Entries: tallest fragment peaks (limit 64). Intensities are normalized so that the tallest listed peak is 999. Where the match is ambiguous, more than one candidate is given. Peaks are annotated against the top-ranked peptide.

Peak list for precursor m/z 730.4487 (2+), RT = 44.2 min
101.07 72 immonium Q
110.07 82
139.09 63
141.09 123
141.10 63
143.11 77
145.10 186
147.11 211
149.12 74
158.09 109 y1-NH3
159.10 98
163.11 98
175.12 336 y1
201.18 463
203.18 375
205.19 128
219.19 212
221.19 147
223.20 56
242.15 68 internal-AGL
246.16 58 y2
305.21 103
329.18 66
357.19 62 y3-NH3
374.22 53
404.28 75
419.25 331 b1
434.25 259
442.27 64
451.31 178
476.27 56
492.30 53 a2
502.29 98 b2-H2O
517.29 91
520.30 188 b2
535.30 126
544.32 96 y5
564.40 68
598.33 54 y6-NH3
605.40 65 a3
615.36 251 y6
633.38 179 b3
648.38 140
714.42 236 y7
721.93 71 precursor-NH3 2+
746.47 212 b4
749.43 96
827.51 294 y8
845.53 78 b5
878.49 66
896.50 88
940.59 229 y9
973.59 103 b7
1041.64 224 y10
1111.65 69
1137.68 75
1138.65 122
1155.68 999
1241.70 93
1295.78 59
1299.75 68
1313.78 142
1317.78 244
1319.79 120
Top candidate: [+304.2054]-NTLLVAGLQAR (prob. 0.99)
Formula: C57[13C]7H114N19[15N]O18
Error: +0.2 ppm
Bonds covered: 9 of 10
Taxon: Capra hircus
Observed mass: 1458.883 Da
Order taken from the database: L8-Q9

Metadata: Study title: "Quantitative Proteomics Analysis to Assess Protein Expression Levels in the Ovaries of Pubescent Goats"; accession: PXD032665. This one is from Capra hircus. Sample conditions: strain: Anhui white goat; material: ovary; itraq mix: prepubertal and pubertal ovaries. Proteolysis: trypsin. The instrument in this experiment was Q Exactive HF.